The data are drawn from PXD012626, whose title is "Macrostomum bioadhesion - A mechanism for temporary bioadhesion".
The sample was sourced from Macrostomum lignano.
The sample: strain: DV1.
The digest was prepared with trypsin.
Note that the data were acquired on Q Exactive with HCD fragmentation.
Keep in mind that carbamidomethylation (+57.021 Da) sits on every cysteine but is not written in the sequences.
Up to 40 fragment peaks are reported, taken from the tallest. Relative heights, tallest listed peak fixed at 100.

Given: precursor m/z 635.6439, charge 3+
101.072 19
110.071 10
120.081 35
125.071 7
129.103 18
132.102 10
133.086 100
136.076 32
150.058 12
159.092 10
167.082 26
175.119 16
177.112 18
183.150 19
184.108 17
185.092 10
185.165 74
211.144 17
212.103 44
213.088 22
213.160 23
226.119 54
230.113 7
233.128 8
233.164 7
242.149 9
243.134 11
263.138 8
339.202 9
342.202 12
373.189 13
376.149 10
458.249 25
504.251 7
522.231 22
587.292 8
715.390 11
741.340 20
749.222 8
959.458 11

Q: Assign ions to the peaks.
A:
ion	m/z
y1	175.12
y3	458.25
y4	587.29
y5	715.39
y7	959.46
y11²⁺	741.34
b2	213.16
a2	185.17
internal PDY	376.15
imm(F)	120.08
imm(Y)	136.08
imm(W)	159.09

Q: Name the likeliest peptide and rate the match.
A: VIPNPDYFEDKEPWR
Certainty: very high, 99%
Alternative assignments: none

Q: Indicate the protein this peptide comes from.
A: Calnexin (BOX15_Mlig033895g1, A0A267H5K1), residues 408 to 422; number of other genes with the same peptide: 3.

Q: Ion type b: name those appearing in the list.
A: b2.